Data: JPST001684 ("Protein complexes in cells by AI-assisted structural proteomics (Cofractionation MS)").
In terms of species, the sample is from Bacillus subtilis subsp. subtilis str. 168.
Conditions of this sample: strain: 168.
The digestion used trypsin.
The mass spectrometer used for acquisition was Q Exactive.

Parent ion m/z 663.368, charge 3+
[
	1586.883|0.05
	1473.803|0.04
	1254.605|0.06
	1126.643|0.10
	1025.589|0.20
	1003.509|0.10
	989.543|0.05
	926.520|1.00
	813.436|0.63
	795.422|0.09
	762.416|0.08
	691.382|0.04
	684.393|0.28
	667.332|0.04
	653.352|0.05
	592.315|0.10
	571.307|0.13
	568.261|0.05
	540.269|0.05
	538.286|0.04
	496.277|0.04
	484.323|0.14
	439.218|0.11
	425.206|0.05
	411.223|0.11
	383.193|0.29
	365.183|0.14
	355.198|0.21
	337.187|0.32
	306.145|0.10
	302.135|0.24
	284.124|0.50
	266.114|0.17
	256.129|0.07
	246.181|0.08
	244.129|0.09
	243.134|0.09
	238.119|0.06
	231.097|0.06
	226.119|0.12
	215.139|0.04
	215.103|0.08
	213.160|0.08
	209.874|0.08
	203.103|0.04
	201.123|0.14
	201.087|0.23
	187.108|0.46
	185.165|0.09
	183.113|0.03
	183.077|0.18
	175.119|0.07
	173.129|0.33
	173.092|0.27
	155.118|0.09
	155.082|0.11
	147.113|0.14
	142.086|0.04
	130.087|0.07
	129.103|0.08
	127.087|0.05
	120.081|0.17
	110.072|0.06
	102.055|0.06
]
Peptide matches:
1) GSVLVTGATGGVGGIAVSMLNK (prob. 90%)
Formula: C85H150N24O28S | Monoisotopic mass: 1987.0772 Da | Intensity explained: 12% | Cleavages seen: 6 of 21 | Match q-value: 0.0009 | Order not fixed by the main ion series: G1-V3, L4-V12, G13-I15, S18-N21
Peak labels:
  337.187 y6-H2O(2+)
  147.113 y1
  226.119 b3-H2O
  592.315 y5
  244.129 b3
  762.416 y7
  129.103 y1-H2O
  130.087 y1-NH3
  989.543 y10
  691.382 y6